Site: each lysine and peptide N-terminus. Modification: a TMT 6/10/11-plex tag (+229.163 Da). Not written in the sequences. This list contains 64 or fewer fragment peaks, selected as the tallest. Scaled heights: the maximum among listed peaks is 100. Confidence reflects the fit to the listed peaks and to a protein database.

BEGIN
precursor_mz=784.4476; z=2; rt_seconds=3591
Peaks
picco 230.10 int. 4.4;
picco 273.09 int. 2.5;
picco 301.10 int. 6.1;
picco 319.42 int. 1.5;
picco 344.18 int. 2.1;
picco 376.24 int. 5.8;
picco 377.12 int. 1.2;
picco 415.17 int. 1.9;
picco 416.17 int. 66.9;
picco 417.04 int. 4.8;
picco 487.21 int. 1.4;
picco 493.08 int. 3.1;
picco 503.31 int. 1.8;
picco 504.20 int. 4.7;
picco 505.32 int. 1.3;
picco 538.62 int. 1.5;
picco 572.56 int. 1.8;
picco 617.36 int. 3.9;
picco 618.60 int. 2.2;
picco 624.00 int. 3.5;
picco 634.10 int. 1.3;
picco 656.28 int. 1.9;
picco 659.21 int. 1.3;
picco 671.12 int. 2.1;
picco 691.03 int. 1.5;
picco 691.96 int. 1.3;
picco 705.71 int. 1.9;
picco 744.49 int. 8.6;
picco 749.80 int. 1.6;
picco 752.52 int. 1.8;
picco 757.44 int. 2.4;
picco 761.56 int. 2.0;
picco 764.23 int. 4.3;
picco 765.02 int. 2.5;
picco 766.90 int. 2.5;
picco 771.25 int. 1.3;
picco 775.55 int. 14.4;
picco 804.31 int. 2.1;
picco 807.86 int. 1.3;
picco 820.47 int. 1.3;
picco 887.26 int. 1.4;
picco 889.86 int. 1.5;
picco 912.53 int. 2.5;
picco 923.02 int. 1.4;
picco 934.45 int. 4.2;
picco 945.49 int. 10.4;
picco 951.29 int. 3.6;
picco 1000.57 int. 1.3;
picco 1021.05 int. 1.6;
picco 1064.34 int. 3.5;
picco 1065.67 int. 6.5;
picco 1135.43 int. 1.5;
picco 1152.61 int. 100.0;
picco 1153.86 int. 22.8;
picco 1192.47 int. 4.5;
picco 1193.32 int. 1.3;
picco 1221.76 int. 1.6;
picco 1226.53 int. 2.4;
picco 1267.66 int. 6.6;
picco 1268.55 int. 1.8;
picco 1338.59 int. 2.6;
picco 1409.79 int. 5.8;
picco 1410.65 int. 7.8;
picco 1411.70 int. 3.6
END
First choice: AN[Deamidated]SMGLFLQK
Estimated confidence: 90%
Competing matches: none
Elemental formula: C65[13C]8H120N14[15N]2O19S | Theoretical neutral mass: 1566.8845 Da | Error: -2.5 ppm | Intensity explained: 65% | Protein match: Squalene synthase (FDFT1, P37268) | Protein positions: 204-213 | Organism: Homo sapiens
Peaks accounted for:
376.24	y1
504.20	y2
617.36	y3
764.23	y4
1065.67	y7
1152.61	y8
1267.66	y9
301.10	b1
416.17	b2
804.31	b6
951.29	b7
1064.34	b8
1192.47	b9
273.09	a1
775.55	p-H2O^2
377.12	y1 iso1
417.04	b2 iso1
505.32	y2 iso1
1193.32	b9 iso1
1268.55	y9 iso1

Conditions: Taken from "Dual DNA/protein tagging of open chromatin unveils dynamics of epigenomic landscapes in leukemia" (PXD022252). Material from Homo sapiens was analysed. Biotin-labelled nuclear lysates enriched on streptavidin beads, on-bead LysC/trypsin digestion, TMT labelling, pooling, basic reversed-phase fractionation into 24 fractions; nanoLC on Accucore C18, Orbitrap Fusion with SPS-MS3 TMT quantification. Sample details: material: nuclear lysate; extract: streptavidin enrichment of biotin-tagged chromatin proteins. Proteins were subjected to digestion with trypsin. Instrument used: LTQ Orbitrap. Fragmentation used: CID. The fragment scans are low resolution (about ±0.5 m/z).